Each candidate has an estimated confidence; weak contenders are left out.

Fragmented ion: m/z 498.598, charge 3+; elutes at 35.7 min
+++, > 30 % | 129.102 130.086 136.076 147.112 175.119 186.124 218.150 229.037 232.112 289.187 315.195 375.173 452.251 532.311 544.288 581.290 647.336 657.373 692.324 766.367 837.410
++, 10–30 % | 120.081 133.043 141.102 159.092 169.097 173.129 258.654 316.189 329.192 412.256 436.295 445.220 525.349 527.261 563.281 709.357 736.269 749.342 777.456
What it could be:
  [Carbamidomethyl]-C[Carbamidomethyl]VKVLAGQEYAAK (tentative, 55%)
  C[Carbamidomethyl]VK[Carbamidomethyl]VLAGQEYAAK (doubtful, 20%)
  another sequence or form (doubtful, 25%)
The site of the modification is ambiguous.
Interpreted peaks, taking the likeliest candidate:
m/z 129.102: y1-H2O+
m/z 130.086: y1-NH3+
m/z 133.043: immonium C(cam)
m/z 136.076: immonium Y
m/z 147.112: y1+
m/z 218.150: y2+
m/z 289.187: y3+
m/z 329.192: b5++
m/z 375.173: y7-NH3++
m/z 445.220: b3+
m/z 452.251: y4+
m/z 527.261: b4-NH3+
m/z 544.288: b4+
m/z 563.281: y5-H2O+
m/z 581.290: y5+
m/z 657.373: b5+
m/z 692.324: y6-NH3+
m/z 709.357: y6+
m/z 749.342: y7-NH3+
m/z 766.367: y7+
m/z 837.410: y8+

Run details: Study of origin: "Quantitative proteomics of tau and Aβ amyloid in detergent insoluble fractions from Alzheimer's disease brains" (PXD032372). Biological source: Homo sapiens. Conditions of this sample: material: frontal cortex; clinical group: Alzheimer's disease. enzyme=trypsin. Instrument: Orbitrap Eclipse, HCD.